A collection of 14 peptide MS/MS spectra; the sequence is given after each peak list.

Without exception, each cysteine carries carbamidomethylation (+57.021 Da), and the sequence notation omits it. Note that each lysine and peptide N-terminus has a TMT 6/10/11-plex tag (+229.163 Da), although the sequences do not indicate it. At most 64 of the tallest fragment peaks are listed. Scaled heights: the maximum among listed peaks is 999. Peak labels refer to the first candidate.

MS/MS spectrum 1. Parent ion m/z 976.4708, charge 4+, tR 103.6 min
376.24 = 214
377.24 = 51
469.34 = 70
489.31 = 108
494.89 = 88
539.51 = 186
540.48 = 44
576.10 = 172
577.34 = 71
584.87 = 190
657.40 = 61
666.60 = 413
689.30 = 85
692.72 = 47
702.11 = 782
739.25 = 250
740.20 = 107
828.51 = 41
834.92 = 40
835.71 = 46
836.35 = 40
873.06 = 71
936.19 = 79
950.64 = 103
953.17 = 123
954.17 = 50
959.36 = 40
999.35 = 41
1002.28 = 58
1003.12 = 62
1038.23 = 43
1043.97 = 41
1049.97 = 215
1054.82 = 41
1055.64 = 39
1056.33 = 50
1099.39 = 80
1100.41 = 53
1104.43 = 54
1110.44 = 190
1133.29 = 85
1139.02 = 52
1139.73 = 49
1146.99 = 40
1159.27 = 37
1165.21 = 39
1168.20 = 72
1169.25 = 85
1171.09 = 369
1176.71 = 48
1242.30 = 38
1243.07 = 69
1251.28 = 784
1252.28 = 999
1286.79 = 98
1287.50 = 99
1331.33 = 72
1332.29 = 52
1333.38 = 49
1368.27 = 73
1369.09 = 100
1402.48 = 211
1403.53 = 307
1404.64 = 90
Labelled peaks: 376.24 is y1; 377.24 is y1 iso1; 489.31 is y2; 576.10 is y3; 584.87 is b8^2+; 689.30 is b4; 739.25 is y4; 740.20 is y4 iso1; 834.92 is y13^2+; 836.35 is b5; 950.64 is y15^2+; 953.17 is b15^2+; 1002.28 is b16^2+; 1099.39 is y7; 1100.41 is y7 iso1; 1159.27 is y19^2+; 1251.28 is y21^2+; 1286.79 is y22^2+; 1331.33 is b9; 1332.29 is b9 iso1; 1368.27 is y23^2+; 1402.48 is b10 or b24^2+; 1403.53 is y24^2+
Peptide call: SSWVM[Oxidation]TCAYAPSGNFVACGGLDNICSIYSLK (90%)
Molecular formula: C165[13C]8H266N40[15N]2O52S4
Species: Mus musculus
Observed mass: 3901.854 Da
Residues the ladder does not order: S1-V4, T6-C7, P11-S12, G13-F15, A17-C18, G19-I24, C25-I27

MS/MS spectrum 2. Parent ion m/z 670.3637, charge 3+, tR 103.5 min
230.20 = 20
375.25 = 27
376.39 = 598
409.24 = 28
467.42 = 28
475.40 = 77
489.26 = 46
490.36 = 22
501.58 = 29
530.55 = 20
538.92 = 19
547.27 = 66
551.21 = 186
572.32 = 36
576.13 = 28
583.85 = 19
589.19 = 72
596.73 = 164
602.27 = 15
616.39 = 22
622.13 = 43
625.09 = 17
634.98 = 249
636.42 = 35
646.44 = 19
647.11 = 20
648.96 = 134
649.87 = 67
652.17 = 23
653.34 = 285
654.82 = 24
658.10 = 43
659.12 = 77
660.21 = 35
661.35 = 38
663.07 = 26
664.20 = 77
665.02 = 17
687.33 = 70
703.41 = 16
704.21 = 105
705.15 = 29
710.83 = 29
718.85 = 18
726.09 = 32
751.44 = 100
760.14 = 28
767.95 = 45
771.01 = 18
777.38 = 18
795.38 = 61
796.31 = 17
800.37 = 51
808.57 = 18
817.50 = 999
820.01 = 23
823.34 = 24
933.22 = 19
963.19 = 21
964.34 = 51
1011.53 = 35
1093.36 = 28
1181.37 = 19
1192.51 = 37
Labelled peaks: 376.39 is y1; 409.24 is y5^2+; 467.42 is b6^2+; 475.40 is y2; 547.27 is b7^2+; 572.32 is y3-NH3; 596.73 is b8^2+; 653.34 is b9^2+; 687.33 is y4-NH3; 704.21 is y4; 705.15 is y4 iso1; 710.83 is b10^2+; 767.95 is b11^2+; 817.50 is y5; 1093.36 is b7; 1192.51 is b8
Peptide call: YSPDQLCVLDNVK (99%)
Molecular formula: C83[13C]8H147N19[15N]2O27S
Species: Mus musculus
Observed mass: 2008.069 Da
Residues the ladder does not order: Y1-L6

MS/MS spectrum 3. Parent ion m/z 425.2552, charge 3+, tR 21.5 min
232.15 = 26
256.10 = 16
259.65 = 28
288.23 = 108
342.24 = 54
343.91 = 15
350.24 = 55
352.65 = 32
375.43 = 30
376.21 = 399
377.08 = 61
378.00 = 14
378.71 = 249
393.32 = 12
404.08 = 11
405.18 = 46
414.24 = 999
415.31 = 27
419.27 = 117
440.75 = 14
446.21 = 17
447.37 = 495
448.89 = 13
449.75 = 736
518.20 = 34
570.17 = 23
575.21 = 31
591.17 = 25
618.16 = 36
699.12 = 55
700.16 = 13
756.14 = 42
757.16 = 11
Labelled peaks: 259.65 is y3^2+; 288.23 is y4^2+; 350.24 is b5^2+; 352.65 is y5^2+; 376.21 is y1; 377.08 is y1 iso1; 378.71 is b6^2+; 405.18 is b7-H2O^2+; 414.24 is b7^2+; 419.27 is precursor-H2O^3+; 447.37 is y2; 449.75 is b8^2+; 518.20 is y3; 570.17 is b4; 575.21 is y4; 699.12 is b5; 700.16 is b5 iso1; 756.14 is b6; 757.16 is b6 iso1
Peptide call: TAPAEGAAK (99%)
Molecular formula: C50[13C]8H98N12[15N]2O17
Species: Mus musculus
Observed mass: 1272.744 Da
Residues the ladder does not order: T1-A4

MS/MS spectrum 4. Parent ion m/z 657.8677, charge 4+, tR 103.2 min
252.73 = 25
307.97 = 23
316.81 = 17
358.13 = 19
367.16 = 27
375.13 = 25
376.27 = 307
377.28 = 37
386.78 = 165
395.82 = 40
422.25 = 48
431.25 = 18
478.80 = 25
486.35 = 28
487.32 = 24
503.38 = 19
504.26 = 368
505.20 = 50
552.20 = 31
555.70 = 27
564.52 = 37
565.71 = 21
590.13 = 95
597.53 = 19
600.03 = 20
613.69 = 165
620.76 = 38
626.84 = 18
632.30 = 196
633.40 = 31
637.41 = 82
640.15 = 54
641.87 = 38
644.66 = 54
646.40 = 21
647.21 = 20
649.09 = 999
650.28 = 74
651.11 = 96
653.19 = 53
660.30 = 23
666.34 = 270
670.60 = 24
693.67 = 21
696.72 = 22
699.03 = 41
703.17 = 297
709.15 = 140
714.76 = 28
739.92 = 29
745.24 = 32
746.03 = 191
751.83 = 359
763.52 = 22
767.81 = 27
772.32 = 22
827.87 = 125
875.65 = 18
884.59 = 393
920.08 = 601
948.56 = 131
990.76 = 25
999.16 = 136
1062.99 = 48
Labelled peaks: 376.27 is y1; 377.28 is y1 iso1; 486.35 is y2-H2O; 504.26 is y2; 505.20 is y2 iso1; 632.30 is y3; 633.40 is y3 iso1; 699.03 is b9^2+; 751.83 is y11^2+; 763.52 is b10^2+; 772.32 is y5-H2O; 827.87 is b11^2+; 884.59 is b12^2+; 920.08 is b13^2+; 948.56 is b14^2+; 999.16 is b15^2+; 1062.99 is b16^2+
Peptide call: LVQENQWLREELAGTQQK (99%)
Molecular formula: C110[13C]8H192N30[15N]2O35
Species: Mus musculus
Observed mass: 2627.442 Da
Residues the ladder does not order: L1-W7, L8-R9

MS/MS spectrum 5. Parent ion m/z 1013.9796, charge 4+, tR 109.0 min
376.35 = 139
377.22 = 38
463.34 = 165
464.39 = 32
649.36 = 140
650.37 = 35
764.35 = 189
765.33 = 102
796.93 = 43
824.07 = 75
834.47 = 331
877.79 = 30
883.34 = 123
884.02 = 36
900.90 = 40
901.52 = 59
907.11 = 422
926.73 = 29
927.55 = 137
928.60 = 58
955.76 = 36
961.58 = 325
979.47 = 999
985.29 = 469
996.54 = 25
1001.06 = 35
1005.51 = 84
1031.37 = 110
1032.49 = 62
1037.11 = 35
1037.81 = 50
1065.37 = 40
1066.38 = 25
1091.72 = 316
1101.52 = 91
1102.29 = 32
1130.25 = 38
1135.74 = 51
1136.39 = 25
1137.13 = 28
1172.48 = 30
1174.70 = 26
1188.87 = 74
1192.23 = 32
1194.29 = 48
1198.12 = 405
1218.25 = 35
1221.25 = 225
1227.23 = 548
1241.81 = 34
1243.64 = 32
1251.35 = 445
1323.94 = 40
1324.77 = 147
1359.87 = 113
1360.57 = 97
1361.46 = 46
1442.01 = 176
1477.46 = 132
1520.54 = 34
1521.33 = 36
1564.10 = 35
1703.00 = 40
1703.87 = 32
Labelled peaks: 376.35 is y1; 377.22 is y1 iso1; 463.34 is y2; 649.36 is y3; 650.37 is y3 iso1; 764.35 is y4; 765.33 is y4 iso1; 927.55 is y5; 928.60 is y5 iso1; 996.54 is y6-H2O; 1031.37 is b7; 1032.49 is b7 iso1; 1101.52 is y7; 1137.13 is b18^2+; 1172.48 is y8; 1194.29 is b19^2+; 1359.87 is b22^2+; 1703.00 is b28^2+
Peptide call: TSEQLDQPIAACCFNHNGNIFAYASSYDWSK (90%)
Molecular formula: C173[13C]8H264N44[15N]2O56S2
Observed mass: 4051.889 Da
Residues the ladder does not order: T1-Q7, P8-G18, I20-A22

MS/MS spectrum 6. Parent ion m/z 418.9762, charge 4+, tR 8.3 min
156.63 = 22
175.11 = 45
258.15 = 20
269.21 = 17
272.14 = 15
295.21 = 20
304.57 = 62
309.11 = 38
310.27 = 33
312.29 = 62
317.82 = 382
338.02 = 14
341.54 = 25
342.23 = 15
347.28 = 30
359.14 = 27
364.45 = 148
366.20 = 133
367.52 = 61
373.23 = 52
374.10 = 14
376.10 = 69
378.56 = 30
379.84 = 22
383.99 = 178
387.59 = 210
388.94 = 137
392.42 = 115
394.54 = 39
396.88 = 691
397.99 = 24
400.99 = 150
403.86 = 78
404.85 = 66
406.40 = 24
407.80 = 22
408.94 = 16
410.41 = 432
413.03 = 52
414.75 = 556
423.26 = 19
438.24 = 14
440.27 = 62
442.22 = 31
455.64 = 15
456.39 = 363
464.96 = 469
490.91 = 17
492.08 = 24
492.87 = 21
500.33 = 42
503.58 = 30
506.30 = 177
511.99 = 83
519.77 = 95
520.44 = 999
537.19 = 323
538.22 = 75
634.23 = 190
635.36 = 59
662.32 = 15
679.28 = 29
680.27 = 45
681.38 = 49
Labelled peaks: 175.11 is y1; 312.29 is y2; 317.82 is y5^2+; 359.14 is b1; 392.42 is b6^2+; 414.75 is precursor-H2O^4+; 440.27 is y3; 456.39 is b7^2+; 520.44 is b8^2+; 537.19 is y4; 538.22 is y4 iso1; 634.23 is y5; 635.36 is y5 iso1; 681.38 is b11^2+
Peptide call: ERGPGGQQPPQHR (99%)
Molecular formula: C67[13C]4H114N25[15N]O21
Species: Mus musculus
Observed mass: 1671.876 Da
Residues the ladder does not order: R2-G6

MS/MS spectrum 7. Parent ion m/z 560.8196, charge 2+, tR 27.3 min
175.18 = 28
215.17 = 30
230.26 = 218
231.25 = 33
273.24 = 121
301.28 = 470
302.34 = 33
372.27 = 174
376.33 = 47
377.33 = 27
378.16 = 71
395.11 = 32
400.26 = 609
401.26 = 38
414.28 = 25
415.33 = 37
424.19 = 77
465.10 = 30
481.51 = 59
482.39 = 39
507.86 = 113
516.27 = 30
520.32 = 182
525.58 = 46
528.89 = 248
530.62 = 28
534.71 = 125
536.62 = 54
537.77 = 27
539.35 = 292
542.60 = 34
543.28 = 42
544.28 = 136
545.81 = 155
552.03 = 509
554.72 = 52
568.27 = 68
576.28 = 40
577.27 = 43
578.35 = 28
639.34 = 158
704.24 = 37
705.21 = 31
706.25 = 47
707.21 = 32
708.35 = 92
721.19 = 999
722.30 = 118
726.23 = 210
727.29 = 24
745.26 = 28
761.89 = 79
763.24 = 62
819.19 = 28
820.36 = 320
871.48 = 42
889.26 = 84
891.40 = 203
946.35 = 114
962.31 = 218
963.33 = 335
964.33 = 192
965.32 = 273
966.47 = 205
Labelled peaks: 175.18 is y1; 273.24 is a1; 301.28 is b1; 372.27 is a2; 378.16 is y3-NH3; 395.11 is y3; 400.26 is b2; 401.26 is b2 iso1; 465.10 is y4-NH3; 552.03 is precursor-H2O^2+; 568.27 is b4; 639.34 is b5; 704.24 is y7-NH3; 708.35 is b6-H2O; 721.19 is y7; 722.30 is y7 iso1; 726.23 is b6; 727.29 is b6 iso1; 820.36 is y8; 871.48 is b7-H2O; 889.26 is b7; 946.35 is b8
Peptide call: AVPAASYGR (99%)
Molecular formula: C47[13C]4H82N13[15N]O14
Species: Mus musculus
Observed mass: 1119.625 Da
Residues the ladder does not order: P3-A4

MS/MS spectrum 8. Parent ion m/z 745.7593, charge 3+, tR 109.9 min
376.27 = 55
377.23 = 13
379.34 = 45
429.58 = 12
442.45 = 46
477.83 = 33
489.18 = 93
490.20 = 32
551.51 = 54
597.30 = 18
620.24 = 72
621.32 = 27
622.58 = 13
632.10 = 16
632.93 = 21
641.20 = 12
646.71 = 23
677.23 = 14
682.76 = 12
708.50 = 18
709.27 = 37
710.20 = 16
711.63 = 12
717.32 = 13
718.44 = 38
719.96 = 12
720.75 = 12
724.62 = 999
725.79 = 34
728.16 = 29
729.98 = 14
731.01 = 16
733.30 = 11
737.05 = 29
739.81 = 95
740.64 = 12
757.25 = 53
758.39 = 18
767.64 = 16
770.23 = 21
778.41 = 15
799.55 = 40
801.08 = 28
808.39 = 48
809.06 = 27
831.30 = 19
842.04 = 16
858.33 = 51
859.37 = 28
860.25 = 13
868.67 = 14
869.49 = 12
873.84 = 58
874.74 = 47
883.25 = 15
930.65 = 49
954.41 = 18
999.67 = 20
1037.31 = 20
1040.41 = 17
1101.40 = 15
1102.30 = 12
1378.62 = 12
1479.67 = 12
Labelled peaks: 376.27 is y1; 377.23 is y1 iso1; 477.83 is b7^2+; 489.18 is y2; 490.20 is y2 iso1; 620.24 is y3; 621.32 is y3 iso1; 724.62 is y10-H2O^2+ or y10-NH3^2+; 757.25 is y4; 758.39 is y4 iso1; 770.23 is b5; 808.39 is b12^2+; 858.33 is y5; 859.37 is y5 iso1; 873.84 is b13^2+; 930.65 is b14^2+
Peptide call: ALLENIAM[Oxidation]YLTHMLK (99%)
Molecular formula: C96[13C]8H173N21[15N]2O26S2
Species: Mus musculus
Observed mass: 2234.256 Da
Residues the ladder does not order: A1-N5, I6-A7, M8-L10

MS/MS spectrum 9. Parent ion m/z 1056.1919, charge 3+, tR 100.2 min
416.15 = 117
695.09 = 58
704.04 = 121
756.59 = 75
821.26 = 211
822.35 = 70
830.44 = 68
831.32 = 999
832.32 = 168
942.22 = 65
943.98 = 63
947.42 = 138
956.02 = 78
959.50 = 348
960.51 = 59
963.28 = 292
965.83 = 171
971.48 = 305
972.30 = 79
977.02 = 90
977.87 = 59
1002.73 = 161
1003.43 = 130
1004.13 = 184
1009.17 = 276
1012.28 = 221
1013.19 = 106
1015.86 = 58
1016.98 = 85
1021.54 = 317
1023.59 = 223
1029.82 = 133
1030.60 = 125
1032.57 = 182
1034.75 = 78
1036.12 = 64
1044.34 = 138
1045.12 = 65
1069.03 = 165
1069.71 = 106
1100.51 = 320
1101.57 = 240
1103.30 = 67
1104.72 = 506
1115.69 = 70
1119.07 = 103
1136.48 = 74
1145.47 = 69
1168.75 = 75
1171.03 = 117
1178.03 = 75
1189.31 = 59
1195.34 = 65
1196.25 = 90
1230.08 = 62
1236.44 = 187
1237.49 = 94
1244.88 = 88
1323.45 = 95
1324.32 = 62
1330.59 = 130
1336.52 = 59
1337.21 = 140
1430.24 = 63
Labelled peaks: 416.15 is y5^2+; 831.32 is y5; 832.32 is y5 iso1; 956.02 is b16^2+; 959.50 is y6; 960.51 is y6 iso1; 963.28 is b8; 965.83 is y15^2+; 1003.43 is b17-H2O^2+; 1012.28 is b17^2+; 1069.03 is b18^2+; 1104.72 is b19^2+; 1168.75 is b20^2+; 1236.44 is b10; 1237.49 is b10 iso1; 1323.45 is b11; 1324.32 is b11 iso1; 1330.59 is b23^2+
Peptide call: FNGSDGGVSWSPMDDELLAQPQVMK (90%)
Molecular formula: C133[13C]8H218N32[15N]2O44S2
Species: Mus musculus
Observed mass: 3165.554 Da
Residues the ladder does not order: F1-V8, S9-W10, P12-E16, P21-V23, M24-K25

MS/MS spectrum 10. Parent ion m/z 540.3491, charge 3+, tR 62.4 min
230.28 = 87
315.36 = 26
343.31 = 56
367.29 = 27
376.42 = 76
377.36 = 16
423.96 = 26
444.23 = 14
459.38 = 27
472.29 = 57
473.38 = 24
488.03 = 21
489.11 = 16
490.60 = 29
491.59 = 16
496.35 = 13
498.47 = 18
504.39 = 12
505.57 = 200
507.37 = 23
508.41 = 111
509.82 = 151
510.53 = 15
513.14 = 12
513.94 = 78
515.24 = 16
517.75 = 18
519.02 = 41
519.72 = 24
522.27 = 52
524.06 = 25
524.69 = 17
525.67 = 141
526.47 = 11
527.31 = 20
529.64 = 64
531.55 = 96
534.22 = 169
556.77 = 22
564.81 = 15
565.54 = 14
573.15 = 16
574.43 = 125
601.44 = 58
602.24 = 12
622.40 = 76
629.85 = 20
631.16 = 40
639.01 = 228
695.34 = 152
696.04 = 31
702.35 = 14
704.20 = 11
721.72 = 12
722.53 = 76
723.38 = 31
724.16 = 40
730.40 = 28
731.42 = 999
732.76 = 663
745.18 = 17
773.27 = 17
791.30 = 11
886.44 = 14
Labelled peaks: 315.36 is a1; 343.31 is b1; 376.42 is y1; 377.36 is y1 iso1; 423.96 is y3^2+; 459.38 is y4^2+; 472.29 is b2; 473.38 is b2 iso1; 509.82 is y5^2+; 574.43 is y6^2+; 601.44 is b3; 622.40 is b7^2+; 639.01 is y7^2+
Peptide call: IEETALKK (99%)
Molecular formula: C65[13C]12H134N13[15N]3O20
Species: Mus musculus
Observed mass: 1618.025 Da
Residues the ladder does not order: L6-K7

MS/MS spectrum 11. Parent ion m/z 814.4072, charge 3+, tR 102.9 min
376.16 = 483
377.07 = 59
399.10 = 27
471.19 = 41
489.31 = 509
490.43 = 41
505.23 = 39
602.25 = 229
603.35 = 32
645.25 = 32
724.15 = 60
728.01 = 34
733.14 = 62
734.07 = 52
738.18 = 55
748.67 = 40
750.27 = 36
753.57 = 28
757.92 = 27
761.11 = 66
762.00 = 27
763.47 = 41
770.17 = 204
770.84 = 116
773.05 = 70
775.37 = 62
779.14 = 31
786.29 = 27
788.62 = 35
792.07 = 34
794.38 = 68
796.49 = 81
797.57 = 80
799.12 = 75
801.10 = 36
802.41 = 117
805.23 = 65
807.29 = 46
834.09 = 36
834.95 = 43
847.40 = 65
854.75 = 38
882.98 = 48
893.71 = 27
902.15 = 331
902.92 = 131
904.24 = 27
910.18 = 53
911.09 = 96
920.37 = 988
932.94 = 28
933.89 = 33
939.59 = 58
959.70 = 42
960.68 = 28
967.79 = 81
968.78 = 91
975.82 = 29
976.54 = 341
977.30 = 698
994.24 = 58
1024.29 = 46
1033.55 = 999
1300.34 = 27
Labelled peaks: 376.16 is y1; 377.07 is y1 iso1; 471.19 is y2-H2O; 489.31 is y2; 490.43 is y2 iso1; 602.25 is y3; 603.35 is y3 iso1; 645.25 is b5; 724.15 is b12^2+; 770.17 is y11^2+; 773.05 is b6; 834.95 is y12^2+; 847.40 is y5; 854.75 is b14^2+; 902.15 is b7; 911.09 is b15-H2O^2+; 920.37 is b15^2+; 967.79 is b16-H2O^2+; 977.30 is b16^2+; 1033.55 is b17^2+; 1300.34 is b11
Peptide call: GDGDAQEPGDEFFNMLIK (99%)
Molecular formula: C102[13C]8H167N23[15N]2O35S
Species: Mus musculus
Observed mass: 2440.200 Da
Residues the ladder does not order: G1-A5, P8-E11

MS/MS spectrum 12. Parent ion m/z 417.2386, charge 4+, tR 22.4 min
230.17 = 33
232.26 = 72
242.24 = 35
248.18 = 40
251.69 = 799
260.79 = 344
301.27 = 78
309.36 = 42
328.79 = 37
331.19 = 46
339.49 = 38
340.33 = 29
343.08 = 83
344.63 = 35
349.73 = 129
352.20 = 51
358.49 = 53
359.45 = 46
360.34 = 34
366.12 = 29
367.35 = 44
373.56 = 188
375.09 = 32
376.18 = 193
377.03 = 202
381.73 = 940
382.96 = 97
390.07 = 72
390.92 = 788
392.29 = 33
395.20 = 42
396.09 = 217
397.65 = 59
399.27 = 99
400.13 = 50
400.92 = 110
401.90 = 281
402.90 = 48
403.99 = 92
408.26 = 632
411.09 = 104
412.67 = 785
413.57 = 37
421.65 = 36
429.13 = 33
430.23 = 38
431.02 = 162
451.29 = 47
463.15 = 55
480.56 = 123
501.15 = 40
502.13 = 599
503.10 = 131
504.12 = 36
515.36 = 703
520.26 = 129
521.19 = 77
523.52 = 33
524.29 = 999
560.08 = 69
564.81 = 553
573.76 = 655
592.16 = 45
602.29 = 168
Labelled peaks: 260.79 is y3^2+; 343.08 is b1; 376.18 is y1; 412.67 is precursor-H2O^4+; 431.02 is b10^3+; 480.56 is b6^2+ or b2; 520.26 is y3; 524.29 is b7^2+; 573.76 is b8^2+; 602.29 is b9^2+ or y4-NH3
Peptide call: LHHVDESVGSK (99%)
Molecular formula: C67[13C]8H122N18[15N]2O22
Observed mass: 1664.925 Da
Residues the ladder does not order: H2-S7, G9-S10

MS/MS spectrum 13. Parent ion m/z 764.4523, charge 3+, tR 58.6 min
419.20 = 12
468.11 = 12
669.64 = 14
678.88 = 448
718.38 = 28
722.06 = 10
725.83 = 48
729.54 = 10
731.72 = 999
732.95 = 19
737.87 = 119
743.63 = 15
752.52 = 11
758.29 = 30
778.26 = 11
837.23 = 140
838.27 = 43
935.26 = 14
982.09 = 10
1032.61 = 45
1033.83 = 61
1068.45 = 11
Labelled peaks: 678.88 is y9^2+; 718.38 is y5; 731.72 is precursor-H3PO4^3+; 837.23 is b6-H3PO4; 838.27 is b6-H3PO4 iso1; 1032.61 is b7
Peptide call: VAVVRT[Phospho]PPKSPSASK (85%)
Molecular formula: C91[13C]12H179N23[15N]3O29P
Species: Mus musculus
Observed mass: 2290.335 Da
Residues the ladder does not order: V1-T6, P8-S10, P11-K15

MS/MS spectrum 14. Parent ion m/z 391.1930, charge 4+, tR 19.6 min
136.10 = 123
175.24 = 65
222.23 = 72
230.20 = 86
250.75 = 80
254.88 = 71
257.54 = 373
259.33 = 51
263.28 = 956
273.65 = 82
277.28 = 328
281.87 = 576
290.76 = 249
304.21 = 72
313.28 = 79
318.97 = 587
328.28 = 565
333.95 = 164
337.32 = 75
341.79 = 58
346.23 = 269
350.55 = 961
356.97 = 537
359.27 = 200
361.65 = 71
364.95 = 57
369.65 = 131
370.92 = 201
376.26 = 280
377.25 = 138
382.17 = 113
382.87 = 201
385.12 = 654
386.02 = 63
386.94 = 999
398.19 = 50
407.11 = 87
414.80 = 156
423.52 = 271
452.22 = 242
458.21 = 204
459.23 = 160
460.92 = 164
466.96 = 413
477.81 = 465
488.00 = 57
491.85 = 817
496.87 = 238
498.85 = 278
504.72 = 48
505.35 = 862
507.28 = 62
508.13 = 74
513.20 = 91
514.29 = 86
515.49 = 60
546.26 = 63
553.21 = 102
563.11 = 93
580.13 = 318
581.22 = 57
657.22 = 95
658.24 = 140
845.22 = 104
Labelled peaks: 136.10 is immonium Y; 277.28 is b2^2+; 290.76 is y4^2+; 328.28 is b5^3+; 337.32 is y7^3+; 359.27 is y5^2+; 386.94 is precursor-H2O^4+; 423.52 is b4^2+ or y6^2+; 452.22 is y3; 491.85 is b5^2+; 505.35 is y7^2+; 553.21 is b2; 580.13 is y4; 581.22 is y4 iso1; 845.22 is b4
Peptide call: WHYEHQNRY (98%)
Molecular formula: C69[13C]4H97N20[15N]O18
Species: Mus musculus
Observed mass: 1560.743 Da
Residues the ladder does not order: W1-H2, Y3-E4, N7-Y9

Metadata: Taxonomy: Mus musculus. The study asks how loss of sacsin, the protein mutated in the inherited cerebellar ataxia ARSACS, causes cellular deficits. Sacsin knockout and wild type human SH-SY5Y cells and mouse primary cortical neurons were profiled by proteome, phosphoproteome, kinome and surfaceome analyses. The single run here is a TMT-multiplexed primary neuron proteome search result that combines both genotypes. Proteolysis was carried out with trypsin. Fragmented by CID. Expect fragment mass errors of up to 0.5 m/z.